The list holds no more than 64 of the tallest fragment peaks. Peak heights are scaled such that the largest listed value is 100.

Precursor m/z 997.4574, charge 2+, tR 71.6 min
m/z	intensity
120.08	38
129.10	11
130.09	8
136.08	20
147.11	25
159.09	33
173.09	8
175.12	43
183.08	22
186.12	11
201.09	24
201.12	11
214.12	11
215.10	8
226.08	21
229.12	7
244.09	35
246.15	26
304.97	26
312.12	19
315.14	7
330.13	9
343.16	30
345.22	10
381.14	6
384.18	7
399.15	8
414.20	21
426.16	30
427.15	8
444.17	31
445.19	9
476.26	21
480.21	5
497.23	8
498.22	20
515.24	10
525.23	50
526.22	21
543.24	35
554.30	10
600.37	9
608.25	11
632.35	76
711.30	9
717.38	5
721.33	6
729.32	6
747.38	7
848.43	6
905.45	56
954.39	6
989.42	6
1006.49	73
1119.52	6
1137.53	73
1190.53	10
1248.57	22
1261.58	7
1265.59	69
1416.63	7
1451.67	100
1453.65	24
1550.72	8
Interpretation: EAENVWQMTGTDGVMVAR
Estimated confidence: confident, 99%
Mods: none
Chemical formula: C83H132N24O29S2
Calculated monoisotopic mass: 1992.9033 Da
Explained intensity: 76%
Bond coverage: 15 of 17
Protein: tRNA-dihydrouridine(20a/20b) synthase [NAD(P)+]-like (Dus4l, Q32M08)
Position in protein: 224-241
Organism: Mus musculus
Neutral mass: 1992.900 Da
Residues whose order the peaks leave open: E1-A2, G13-V14
Fragment annotation:
159.09,imm W
173.09,a2
175.12,y1
183.08,b2-H2O
186.12,int NV-CO
201.09,b2
214.12,int NV
226.08,int EN-H2O
244.09,int EN
246.15,y2
312.12,b3-H2O
330.13,b3
343.16,int ENV
345.22,y3
414.20,int AENV
426.16,b4-H2O
427.15,b4-NH3
444.17,b4
476.26,y4
515.24,a5
525.23,b5-H2O
526.22,b5-NH3
543.24,b5
632.35,y6
711.30,b6-H2O
729.32,b6
747.38,y7
848.43,y8
905.45,y9
1006.49,y10
1119.52,y11-H2O
1137.53,y11
1248.57,y12-NH3
1265.59,y12
1451.67,y13
1550.72,y14

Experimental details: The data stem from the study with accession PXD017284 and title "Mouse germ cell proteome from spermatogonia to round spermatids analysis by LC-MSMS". Origin (species): Mus musculus. Sample conditions: material: male germ cells; fraction: fraction 1. Proteolytic enzyme: trypsin. The peptide ions were fragmented by HCD; the mass spectrometer was Q Exactive HF.